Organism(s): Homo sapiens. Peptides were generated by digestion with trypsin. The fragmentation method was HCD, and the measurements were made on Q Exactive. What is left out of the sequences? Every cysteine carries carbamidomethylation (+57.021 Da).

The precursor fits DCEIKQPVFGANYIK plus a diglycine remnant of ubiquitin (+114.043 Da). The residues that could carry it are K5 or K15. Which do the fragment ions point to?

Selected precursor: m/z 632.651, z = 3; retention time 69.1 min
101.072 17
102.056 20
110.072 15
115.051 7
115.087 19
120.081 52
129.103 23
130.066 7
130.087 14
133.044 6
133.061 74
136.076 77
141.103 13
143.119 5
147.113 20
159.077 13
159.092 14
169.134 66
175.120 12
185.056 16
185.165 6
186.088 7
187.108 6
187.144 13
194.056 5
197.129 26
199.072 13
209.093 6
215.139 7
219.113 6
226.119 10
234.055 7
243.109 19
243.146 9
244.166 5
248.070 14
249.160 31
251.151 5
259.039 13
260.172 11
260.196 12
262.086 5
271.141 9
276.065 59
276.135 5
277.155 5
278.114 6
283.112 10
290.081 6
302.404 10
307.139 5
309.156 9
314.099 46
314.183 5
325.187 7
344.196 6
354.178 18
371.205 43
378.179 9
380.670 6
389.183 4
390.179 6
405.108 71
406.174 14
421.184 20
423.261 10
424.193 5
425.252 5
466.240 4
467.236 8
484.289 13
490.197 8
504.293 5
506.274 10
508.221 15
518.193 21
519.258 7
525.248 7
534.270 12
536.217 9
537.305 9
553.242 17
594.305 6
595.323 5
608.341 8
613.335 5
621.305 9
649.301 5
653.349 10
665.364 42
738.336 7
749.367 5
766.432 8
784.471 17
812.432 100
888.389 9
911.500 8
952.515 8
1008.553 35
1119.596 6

The modified site is K5, giving DCEIK[GG]QPVFGANYIK. K5, not K15, is consistent with y6 at 665.364, y7 at 812.432 and y9 at 1008.553.

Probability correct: 99%
Fragment assignments:
mz,ion
101.072,imm Q
102.056,imm E
120.081,imm F
129.103,y1-H2O
130.087,y1-NH3
133.044,imm C(cam)
136.076,imm Y
147.113,y1
243.109,int GAN
248.070,a2
260.196,y2
276.065,b2
276.135,int FGA
325.187,int QPV
344.196,int PVF
380.670,b5²⁺
390.179,int FGAN
405.108,b3
406.174,int GANY
423.261,y3
484.289,int IK[GG]Q
490.197,a4
518.193,b4
537.305,y4
594.305,y14³⁺
608.341,y5
613.335,int EIK[GG]Q
665.364,y6
812.432,y7
888.389,b6
911.500,y8
1008.553,y9
1119.596,y10-NH3